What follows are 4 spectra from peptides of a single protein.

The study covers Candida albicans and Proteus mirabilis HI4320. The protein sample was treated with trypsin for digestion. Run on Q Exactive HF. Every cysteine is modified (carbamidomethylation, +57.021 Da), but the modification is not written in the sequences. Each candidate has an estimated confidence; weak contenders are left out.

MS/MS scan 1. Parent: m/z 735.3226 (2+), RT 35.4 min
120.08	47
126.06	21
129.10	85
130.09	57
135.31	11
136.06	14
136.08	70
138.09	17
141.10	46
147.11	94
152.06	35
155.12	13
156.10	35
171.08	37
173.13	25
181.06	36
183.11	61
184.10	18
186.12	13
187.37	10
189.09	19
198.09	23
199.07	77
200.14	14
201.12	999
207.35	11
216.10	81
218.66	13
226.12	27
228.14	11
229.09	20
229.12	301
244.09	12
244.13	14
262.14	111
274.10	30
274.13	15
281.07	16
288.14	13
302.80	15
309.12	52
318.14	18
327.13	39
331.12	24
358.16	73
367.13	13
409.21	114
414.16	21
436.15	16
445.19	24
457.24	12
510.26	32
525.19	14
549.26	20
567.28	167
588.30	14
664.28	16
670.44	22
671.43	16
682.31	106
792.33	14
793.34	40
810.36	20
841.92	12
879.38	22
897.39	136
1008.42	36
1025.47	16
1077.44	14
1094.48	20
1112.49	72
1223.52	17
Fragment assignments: a2 = 201.12, b2 = 229.12, y5 = 567.28, y8 = 897.39, y3 = 409.21, y2 = 262.14, y6 = 682.31, y1 = 147.11, y1-H2O = 129.10, int(SQ) = 216.10, b3 = 358.16, y10 = 1112.49, y1-NH3 = 130.09, Imm-F = 120.08, y7-NH3 = 793.34, y9-NH3 = 1008.42, y4 = 510.26, int(DGT) = 274.10, int(SQD) = 331.12, b4 = 445.19, int(SQ-H2O) = 198.09, y8-H2O = 879.38, y10-H2O = 1094.48, y7 = 810.36, y11-H2O = 1223.52, y2-H2O = 244.13
ID: DLESQSQDGTFDK
Confidence: 99%

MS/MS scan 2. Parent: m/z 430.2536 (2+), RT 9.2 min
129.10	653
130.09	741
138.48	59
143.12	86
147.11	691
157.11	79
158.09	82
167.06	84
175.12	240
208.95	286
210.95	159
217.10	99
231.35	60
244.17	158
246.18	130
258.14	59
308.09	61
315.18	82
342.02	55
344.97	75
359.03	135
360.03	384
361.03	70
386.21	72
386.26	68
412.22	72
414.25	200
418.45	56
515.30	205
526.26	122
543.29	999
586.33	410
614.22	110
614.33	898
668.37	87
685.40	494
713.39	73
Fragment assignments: b5 = 543.29, b6 = 614.33, y1-NH3 = 130.09, y1 = 147.11, y1-H2O = 129.10, a7 = 685.40, a6 = 586.33, a5 = 515.30, b4 = 414.25, y2 = 246.18, b5-NH3 = 526.26, b3 = 315.18, b7 = 713.39, int(SAV) = 258.14
ID: RSAVEAVK
Confidence: 99%

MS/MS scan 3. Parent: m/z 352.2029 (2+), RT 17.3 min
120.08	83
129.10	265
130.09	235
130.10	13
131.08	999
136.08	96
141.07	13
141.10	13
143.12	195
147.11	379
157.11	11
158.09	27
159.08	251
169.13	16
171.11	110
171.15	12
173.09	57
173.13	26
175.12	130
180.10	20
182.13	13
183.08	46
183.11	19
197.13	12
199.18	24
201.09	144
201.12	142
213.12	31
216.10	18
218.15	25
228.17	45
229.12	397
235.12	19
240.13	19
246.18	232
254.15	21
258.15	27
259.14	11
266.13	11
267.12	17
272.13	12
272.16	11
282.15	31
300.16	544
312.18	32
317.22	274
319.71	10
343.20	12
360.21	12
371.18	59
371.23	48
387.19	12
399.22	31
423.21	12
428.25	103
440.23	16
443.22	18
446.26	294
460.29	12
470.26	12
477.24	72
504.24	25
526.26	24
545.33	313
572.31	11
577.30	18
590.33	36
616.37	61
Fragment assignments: a2 = 131.08, int(AVE) = 300.16, int(VE) = 229.12, y1 = 147.11, y5 = 545.33, y4 = 446.26, y3 = 317.22, y1-H2O = 129.10, b2 = 159.08, y1-NH3 = 130.09, y2 = 246.18, int(AV-CO) = 143.12, int(EA) = 201.09, int(VE-CO) = 201.12, int(AV) = 171.11, y4-H2O = 428.25, y6 = 616.37, int(EA-CO) = 173.09, int(EA-H2O) = 183.08, y2-H2O = 228.17, int(AVE-H2O) = 282.15, int(VEAV) = 399.22, b3 = 258.15, b3-H2O = 240.13, b2-H2O = 141.07, prec-H2O++ = 343.20, b4 = 387.19
ID: SAVEAVK
Confidence: 99%

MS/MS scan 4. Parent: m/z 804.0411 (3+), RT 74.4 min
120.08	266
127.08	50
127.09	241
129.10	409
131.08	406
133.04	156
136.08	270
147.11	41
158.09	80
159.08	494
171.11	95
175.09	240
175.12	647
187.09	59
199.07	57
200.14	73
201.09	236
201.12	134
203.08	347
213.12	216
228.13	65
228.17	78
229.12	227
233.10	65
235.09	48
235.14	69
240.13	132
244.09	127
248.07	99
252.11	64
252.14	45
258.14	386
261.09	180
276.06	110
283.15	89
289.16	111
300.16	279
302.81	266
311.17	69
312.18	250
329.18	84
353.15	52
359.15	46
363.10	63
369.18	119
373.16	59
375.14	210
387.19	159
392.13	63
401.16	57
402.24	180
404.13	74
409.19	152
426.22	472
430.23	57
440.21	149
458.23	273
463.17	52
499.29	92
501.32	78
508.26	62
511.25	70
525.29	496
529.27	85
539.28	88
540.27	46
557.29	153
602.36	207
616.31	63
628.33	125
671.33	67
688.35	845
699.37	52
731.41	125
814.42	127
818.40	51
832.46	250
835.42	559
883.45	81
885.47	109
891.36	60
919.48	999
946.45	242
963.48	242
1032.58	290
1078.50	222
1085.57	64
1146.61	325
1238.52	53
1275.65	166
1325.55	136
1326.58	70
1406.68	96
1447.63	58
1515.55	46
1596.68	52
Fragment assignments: y5 = 688.35, y1 = 175.12, y6 = 835.42, y4 = 525.29, b2 = 159.08, y3 = 426.22, a2 = 131.08, b3 = 258.14, int(AVE) = 300.16, b5 = 458.23, Imm-Y = 136.08, Imm-F = 120.08, y2 = 312.18, y7 = 963.48, y7-NH3 = 946.45, int(EA) = 201.09, int(VE) = 229.12, y8 = 1078.50, b4 = 387.19, Imm-C(cam) = 133.04, b6 = 557.29, y3-NH3 = 409.19, b5-H2O = 440.21, int(VE-CO) = 201.12, b3-H2O = 240.13, int(DQ) = 244.09, b8 = 814.42, b4-H2O = 369.18, int(CD) = 276.06, b9 = 885.47, int(SC) = 248.07, int(AV) = 171.11, b6-H2O = 539.28, int(KEA) = 329.18, y1-NH3 = 158.09, int(VK) = 228.17, int(CDQ) = 404.13, int(KEA-H2O) = 311.17, y5-NH3 = 671.33, int(NH) = 252.11, int(SCD) = 363.10, y4-NH3 = 508.26, b14 = 1447.63, int(EAAE) = 401.16, a5 = 430.23, y13 = 1596.68, y6-NH3 = 818.40, int(AAES) = 359.15
ID: SAVEAVKEAAESCDQFYVNHR
Confidence: 99%
Probable co-eluting peptide: AMMENLSTETVINR, charge 2, m/z 804.89; its peaks: b2 = 203.08, y2 = 289.16, y3 = 402.24, b4 = 463.17, y5 = 602.36, y6 = 731.41, y7 = 832.46, y8 = 919.48, y10 = 1146.61, y11 = 1275.65

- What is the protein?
  Small ribosomal subunit protein uS2 (rpsB, B4F2D3, Proteus mirabilis).

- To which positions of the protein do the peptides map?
  RSAVEAVK (74-81), SAVEAVK (75-81), SAVEAVKEAAESCDQFYVNHR (75-95), DLESQSQDGTFDK (116-128).

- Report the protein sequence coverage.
  35 of its 241 residues (15%).